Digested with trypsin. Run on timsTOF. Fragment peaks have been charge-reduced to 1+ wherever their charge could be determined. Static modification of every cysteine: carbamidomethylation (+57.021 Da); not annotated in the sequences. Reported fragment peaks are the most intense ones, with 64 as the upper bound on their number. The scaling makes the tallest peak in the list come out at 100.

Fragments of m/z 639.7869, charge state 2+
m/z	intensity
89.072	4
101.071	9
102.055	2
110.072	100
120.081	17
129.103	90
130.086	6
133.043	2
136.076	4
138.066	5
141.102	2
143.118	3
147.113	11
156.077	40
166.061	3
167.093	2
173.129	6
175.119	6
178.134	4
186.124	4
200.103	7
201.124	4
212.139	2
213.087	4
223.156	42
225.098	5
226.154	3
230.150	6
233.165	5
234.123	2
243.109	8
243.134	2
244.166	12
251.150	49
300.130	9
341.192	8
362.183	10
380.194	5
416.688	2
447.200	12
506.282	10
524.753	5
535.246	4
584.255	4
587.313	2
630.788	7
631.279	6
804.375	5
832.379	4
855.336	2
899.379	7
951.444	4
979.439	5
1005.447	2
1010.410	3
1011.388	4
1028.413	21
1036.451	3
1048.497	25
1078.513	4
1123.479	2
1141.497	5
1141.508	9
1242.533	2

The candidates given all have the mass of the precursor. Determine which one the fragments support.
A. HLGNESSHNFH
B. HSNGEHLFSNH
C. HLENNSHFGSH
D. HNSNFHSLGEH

HLENNSHFGSH, option C. Match counts for b and y ions: 5 for A, 4 for B, 15 for C and 3 for D.

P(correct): 99%
Peak annotations:
y1	156.077
y2	243.109
y3	300.130
y4	447.200
y5	584.255
y8	899.379
y9	1028.413
y10	1141.497
b2	251.150
b3	380.194
b7	832.379
b7^2+	416.688
b8	979.439
b9	1036.451
b10	1123.479
y1-18	138.066
y2-18	225.098
y9-18	1010.410
y9-17	1011.388
b3-18	362.183
a2	223.156
a7	804.375
a8	951.444
precursor-18^2+	630.788
precursor-17^2+	631.279
internal LE	243.134
E immonium	102.055
H immonium	110.072
F immonium	120.081